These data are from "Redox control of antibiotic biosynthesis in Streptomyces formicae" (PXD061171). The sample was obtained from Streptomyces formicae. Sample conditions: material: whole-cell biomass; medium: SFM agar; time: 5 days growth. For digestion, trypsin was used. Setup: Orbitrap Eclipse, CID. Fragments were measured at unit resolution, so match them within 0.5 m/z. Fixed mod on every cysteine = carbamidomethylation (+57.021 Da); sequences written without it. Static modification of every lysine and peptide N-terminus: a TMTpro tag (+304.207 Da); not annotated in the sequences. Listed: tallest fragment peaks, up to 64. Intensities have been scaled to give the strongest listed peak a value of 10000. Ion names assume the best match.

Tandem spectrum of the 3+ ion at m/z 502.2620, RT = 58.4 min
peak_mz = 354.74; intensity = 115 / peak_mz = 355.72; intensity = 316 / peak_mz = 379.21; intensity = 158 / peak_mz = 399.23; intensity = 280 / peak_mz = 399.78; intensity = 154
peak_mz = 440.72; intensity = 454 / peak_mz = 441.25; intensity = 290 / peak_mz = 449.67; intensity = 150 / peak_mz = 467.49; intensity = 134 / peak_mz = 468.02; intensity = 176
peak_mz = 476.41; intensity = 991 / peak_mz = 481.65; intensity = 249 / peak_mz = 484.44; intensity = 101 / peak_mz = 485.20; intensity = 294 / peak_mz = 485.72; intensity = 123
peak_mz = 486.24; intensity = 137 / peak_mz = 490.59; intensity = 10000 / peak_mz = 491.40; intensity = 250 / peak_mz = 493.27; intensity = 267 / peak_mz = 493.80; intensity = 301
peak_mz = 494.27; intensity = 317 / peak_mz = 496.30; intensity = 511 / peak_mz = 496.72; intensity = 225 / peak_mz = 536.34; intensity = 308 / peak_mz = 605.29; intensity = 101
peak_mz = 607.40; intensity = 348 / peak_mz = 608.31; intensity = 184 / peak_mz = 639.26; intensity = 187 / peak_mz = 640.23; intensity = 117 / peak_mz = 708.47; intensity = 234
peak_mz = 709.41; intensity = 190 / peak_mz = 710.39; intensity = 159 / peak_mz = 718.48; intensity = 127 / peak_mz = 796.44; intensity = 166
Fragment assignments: y4 536.34, y6 +TA 708.47, y9^2+ +NAS 490.59, b5^2+ 399.23, b7^2+ +TA 485.20, b6-H2O^2+ 440.72, b7-H2O^2+ 476.41
Ranked matches:
* YGNASTADFVR - almost certain, 99%
Mods: only the fixed ones
Formula: C60[13C]7H102N16[15N]2O21
Calculated monoisotopic mass: 1503.7642 Da
Cleavages seen: 3 of 10
From protein: Aminopeptidase N (KY5_5634, A0A291QGC1)
Residues: 427-437
Neutral mass: 1503.764 Da